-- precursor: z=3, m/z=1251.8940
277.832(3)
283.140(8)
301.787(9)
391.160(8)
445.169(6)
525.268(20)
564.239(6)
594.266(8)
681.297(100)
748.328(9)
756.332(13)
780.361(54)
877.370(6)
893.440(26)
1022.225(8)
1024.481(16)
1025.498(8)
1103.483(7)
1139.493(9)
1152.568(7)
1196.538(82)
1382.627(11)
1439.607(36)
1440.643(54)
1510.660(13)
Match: FANEFFPGQIEPSTFWEESAGWGDMIVSC[Carbamidomethyl]TSAR
Confidence: highly likely, 90%
Modifications: carbamidomethylation on C29; Formula: C169H237N41O53S2; Mass error: +1.3 ppm; Share of listed intensity explained: 72%; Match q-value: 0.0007; Source protein: Glycerol-3-phosphate dehydrogenase [NAD(+)] (SMACR_01427, A0A8S8ZVL7); Position in protein: 420-452; Order not fixed by the main ion series: F1-F6, P7-S19, A20-G21, G23-D24, C29-R33
Marked peaks:
  283.140 PGQ internal
  391.160 NEF internal
  445.169 b4-NH3
  525.268 PGQIE internal
  564.239 TFWE internal
  594.266 y5
  681.297 y6
  748.328 PSTFWE internal
  756.332 b6
  780.361 y7
  893.440 y8
  1024.481 y9
  1196.538 y11
  1382.627 y12
  1510.660 y14

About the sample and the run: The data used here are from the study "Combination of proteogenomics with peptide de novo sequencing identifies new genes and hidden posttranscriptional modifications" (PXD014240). The sample comes from Sordaria macrospora. Sample conditions: strain: R19027 (wild type); genotype: wild type; genome: PRJNA391581; material: mycelium; time: 7 days; medium: BMM liquid medium; method: trypsin digestion, pH 8. Digestion of the proteins employed trypsin.